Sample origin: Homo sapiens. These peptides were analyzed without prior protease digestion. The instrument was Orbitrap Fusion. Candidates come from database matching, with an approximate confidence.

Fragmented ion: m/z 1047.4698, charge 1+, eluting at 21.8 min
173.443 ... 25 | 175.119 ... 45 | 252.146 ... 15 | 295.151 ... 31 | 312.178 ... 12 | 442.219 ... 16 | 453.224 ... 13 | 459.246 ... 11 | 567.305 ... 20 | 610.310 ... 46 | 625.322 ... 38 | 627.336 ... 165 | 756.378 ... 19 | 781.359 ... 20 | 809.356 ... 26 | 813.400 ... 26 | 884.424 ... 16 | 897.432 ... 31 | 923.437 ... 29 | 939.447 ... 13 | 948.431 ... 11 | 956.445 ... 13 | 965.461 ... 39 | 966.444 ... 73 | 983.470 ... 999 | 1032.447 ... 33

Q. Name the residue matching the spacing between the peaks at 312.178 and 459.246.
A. The spacing comes out at 147.068. That corresponds to phenylalanine (F), residue mass 147.068.

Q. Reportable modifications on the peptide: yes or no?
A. Yes, record oxidation on M3.

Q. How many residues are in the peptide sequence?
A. 9 residues long.

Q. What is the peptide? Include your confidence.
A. GSM(ox)EPAFHR
Assignment confidence: 99%

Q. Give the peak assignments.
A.
  175.12 y1
  312.18 y2
  459.25 y3
  627.34 y5
  756.38 y6
  610.31 y5-NH3
  809.36 b8-CH4SO
  983.47 precursor-CH4SO

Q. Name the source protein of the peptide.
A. Signal peptidase complex catalytic subunit SEC11A (SEC11A, P67812), residues 55 to 63 (other genes whose proteins hold it: 2).

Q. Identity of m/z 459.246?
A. That's y3 at m/z 459.246, in other words the last 3 residues (FHR), charge 1+.

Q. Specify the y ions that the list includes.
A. y1, y2, y3, y5 and y6.